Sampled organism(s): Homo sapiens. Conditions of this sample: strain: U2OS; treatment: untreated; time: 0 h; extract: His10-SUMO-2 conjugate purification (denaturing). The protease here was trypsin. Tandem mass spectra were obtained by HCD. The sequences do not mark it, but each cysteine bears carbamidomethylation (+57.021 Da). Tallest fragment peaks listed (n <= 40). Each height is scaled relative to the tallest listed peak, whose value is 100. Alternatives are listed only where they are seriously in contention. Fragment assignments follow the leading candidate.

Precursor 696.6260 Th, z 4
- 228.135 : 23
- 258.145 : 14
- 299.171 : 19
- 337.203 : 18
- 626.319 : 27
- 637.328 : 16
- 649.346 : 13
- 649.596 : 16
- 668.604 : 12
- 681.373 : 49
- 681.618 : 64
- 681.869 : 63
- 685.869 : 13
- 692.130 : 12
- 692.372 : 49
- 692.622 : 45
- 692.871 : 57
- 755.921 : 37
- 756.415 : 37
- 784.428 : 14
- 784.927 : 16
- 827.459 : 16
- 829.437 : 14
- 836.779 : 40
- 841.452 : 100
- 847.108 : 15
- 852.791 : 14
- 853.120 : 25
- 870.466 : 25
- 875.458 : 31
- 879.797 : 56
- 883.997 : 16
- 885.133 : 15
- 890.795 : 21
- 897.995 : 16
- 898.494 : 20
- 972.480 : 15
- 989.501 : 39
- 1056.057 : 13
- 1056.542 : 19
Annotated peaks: {"337.203": "y5(2+)", "875.458": "y7", "989.501": "y8", "637.328": "y11(2+)", "852.791": "y23(3+)", "890.795": "y24(3+)", "228.135": "b2", "299.171": "b3", "784.428": "b8", "755.921": "b14(2+)", "841.452": "b16(2+)", "897.995": "b17(2+)", "836.779": "b23(3+)", "879.797": "b24(3+)", "258.145": "y2-H2O", "972.480": "y8-NH3", "692.372": "prec-NH3(4+)", "692.622": "prec-NH3(4+) isotope", "692.871": "prec-NH3(4+) 2nd isotope", "853.120": "y23(3+) isotope", "898.494": "b17(2+) isotope"}
Best candidate: INAVVETGRRLVSDGNINSDRIQEK (0.99)
Formula: C115H199N39O41 | Theoretical neutral mass: 2782.4686 Da | Precursor mass error: +2.3 ppm | Matched intensity: 59% | Bond coverage: 11 of 24 | Species: Homo sapiens | Measured neutral mass: 2782.475 Da | Order taken from the database: V4-G8, R9-D14, G15-N16, S19-D20, R21-Q23